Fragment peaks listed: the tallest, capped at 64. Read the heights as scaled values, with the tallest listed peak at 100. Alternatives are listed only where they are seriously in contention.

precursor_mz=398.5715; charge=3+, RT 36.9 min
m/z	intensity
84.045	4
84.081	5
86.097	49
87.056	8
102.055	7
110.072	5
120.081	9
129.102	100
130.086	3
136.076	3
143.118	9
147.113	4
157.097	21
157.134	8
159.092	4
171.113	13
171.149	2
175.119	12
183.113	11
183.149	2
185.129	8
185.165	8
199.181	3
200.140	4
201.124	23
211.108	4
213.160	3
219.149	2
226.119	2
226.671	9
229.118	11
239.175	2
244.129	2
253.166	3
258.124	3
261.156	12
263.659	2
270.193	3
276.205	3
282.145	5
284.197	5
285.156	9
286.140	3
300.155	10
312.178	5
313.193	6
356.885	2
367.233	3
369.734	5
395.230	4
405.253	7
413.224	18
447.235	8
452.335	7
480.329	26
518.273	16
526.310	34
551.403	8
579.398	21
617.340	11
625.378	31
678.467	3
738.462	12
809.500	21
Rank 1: GVEVALVITHR
Conf.: very high
Modified residues: none
Share of listed intensity explained: 67%
Cleavages seen: 9 of 10
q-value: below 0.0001
Protein match: Formyl transferase (H16_B1641, Q0K0P8)
Location: 23-33
Precursor neutral mass: 1192.693 Da
Explained peaks: {"y1 +R": 175.12, "y2 +H": 312.18, "y3 +T": 413.22, "y4 +I": 526.31, "y4^2": 263.66, "y5 +V": 625.38, "y5^2": 313.19, "y6 +L": 738.46, "y6^2": 369.73, "y7 +A": 809.50, "y7^2": 405.25, "b2 +GV": 157.10, "b3 +E": 286.14, "a2": 129.10, "VA-CO internal": 143.12, "AL-CO internal": 157.13, "VA internal": 171.11, "AL internal": 185.13, "LV-CO internal": 185.17, "VE-CO internal": 201.12, "VE-H2O internal": 211.11, "LV internal": 213.16, "VE internal": 229.12, "EVA-H2O internal": 282.15, "VAL internal": 284.20, "EVA internal": 300.16, "imm E-H2O": 84.05, "imm L/I": 86.10, "imm E": 102.06, "imm H": 110.07}
Apparently also in the isolation window: LRPIVVAWNK (3+), giving y1 147.11, y2 261.16, b2 270.19, y3 447.24, b4 480.33, y4 518.27, b5 579.40, y5 617.34, b6 678.47

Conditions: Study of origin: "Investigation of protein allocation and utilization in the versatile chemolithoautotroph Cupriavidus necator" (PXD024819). Sample origin: Cupriavidus necator H16. Conditions of this sample: strain: H16 (DSM 428); genome: GCA_000009285.2; material: whole cells; setting: chemostat steady state; medium: minimal medium, ammonium limitation (fructose carbon source); dilution rate: 0.25 per hour. Protease: trypsin. Recorded with HCD fragmentation (instrument: Q Exactive HF).